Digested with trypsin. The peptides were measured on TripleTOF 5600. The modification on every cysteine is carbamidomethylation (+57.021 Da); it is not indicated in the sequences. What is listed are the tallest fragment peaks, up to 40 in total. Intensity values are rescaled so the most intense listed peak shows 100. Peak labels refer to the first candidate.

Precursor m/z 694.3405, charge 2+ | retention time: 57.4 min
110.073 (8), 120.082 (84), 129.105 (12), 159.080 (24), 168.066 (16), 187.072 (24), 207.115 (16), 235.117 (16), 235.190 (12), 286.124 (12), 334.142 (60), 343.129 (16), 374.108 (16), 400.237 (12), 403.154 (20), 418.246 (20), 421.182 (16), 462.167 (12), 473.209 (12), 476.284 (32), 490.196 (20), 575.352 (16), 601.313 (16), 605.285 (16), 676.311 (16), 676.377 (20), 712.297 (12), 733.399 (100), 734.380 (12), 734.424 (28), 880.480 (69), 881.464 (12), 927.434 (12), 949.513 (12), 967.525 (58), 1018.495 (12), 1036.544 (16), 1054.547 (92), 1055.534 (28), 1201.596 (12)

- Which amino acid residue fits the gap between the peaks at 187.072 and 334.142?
  Observed 147.070, residue mass 147.068, matched to phenylalanine (F).

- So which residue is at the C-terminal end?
  Lysine (K).

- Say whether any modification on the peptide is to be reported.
  Negative.

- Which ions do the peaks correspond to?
  120.08 is F immonium, 129.11 is y1-H2O+, 187.07 is b2+, 334.14 is b3+, 403.15 is b4-H2O+, 490.20 is b5-H2O+, 601.31 is y11++, 676.38 is y6+, 712.30 is b7+, 733.40 is y7+, 880.48 is y8+, 949.51 is y9-H2O+, 967.53 is y9+, 1036.54 is y10-H2O+, 1054.55 is y10+, 1201.60 is y11+

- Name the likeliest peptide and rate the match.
  DAFSSFGTVTEVK
Estimated probability: 99%

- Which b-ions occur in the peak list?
  b2, b3 and b7.

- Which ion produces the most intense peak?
  m/z 733.399 is labelled y7+, which refers to the last 7 residues (GTVTEVK), charge 1+.

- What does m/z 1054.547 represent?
  m/z 1054.547 is due to y10+, that is, the last 10 residues (SSFGTVTEVK), charge 1+.